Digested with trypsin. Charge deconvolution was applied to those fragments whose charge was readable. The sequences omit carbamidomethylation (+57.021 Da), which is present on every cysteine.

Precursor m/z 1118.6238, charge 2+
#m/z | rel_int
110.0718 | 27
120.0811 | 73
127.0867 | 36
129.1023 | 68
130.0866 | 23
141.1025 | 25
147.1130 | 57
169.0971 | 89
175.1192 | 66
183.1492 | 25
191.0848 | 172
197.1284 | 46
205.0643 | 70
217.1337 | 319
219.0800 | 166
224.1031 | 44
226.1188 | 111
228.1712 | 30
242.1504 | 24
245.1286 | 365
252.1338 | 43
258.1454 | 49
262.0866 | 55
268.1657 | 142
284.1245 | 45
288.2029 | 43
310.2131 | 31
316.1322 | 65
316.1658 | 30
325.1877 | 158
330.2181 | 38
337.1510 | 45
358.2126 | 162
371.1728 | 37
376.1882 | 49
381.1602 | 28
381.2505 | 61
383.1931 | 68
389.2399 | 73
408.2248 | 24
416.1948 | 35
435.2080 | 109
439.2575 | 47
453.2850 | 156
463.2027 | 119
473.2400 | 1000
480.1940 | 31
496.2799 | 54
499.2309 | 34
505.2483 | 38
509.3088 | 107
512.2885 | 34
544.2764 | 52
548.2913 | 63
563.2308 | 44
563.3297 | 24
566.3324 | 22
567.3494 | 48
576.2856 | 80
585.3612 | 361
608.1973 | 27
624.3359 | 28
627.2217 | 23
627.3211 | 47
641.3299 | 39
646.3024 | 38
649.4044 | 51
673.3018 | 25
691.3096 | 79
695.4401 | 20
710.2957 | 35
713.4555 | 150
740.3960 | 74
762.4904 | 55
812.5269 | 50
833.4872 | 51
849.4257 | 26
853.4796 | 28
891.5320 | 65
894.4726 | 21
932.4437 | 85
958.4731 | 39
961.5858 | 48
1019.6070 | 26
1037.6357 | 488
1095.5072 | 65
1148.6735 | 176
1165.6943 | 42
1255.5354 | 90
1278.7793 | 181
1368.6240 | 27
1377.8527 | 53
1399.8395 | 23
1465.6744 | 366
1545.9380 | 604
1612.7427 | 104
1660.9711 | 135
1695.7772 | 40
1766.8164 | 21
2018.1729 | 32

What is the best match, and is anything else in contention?
M[Oxidation]APFLDPAVIQPQVKPVLEK - confident, 99%

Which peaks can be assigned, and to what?
y1 +K: 147.1130
y3 +LE: 389.2399
y5 +PV: 585.3612
y6 +K: 713.4555
y7 +V: 812.5269
y9 +PQ: 1037.6357
y10 +Q: 1165.6943
y11 +I: 1278.7793
y12 +V: 1377.8527
y14 +PA: 1545.9380
y15 +D: 1660.9711
y18 +PFL: 2018.1729
b2 +M[Oxidation]A: 219.0800
b3 +P: 316.1322
b4 +F: 463.2027
b5 +L: 576.2856
b6 +D: 691.3096
b9 +PAV: 958.4731
y1-18: 129.1023
y1-17: 130.0866
y2-18: 258.1454
y5-18: 567.3494
y6-18: 695.4401
y10-17: 1148.6735
b3-64: 252.1338
b5-64: 512.2885
b6-18: 673.3018
b9-64: 894.4726
a2: 191.0848
a4: 435.2080
a5: 548.2913
int. PAV: 268.1657
int. DPA: 284.1245
int. PVL: 310.2131
int. APF: 316.1658
int. PQV: 325.1877
int. PFL: 358.2126
int. FLD: 376.1882
int. PAVI: 381.2505
int. DPAV: 383.1931
int. PVLE: 439.2575
int. PQVK: 453.2850
int. PFLD: 473.2400
int. PAVIQ: 509.3088
int. PFLDPA: 641.3299
int. PQVKPV: 649.4044
imm. F: 120.0811

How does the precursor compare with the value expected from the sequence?
A theoretical m/z of 1118.6241 puts the error at -0.3 ppm.

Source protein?
Protein phosphatase PP2A regulatory subunit A (LOC118270367, A0A9R0D6C8, Spodoptera frugiperda), residues 549 to 568; it is shared, with other genes numbering 2.

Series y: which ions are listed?
y1, y3, y5, y6, y7, y9, y10, y11, y12, y14, y15 and y18.

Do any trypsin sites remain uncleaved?
No missed sites.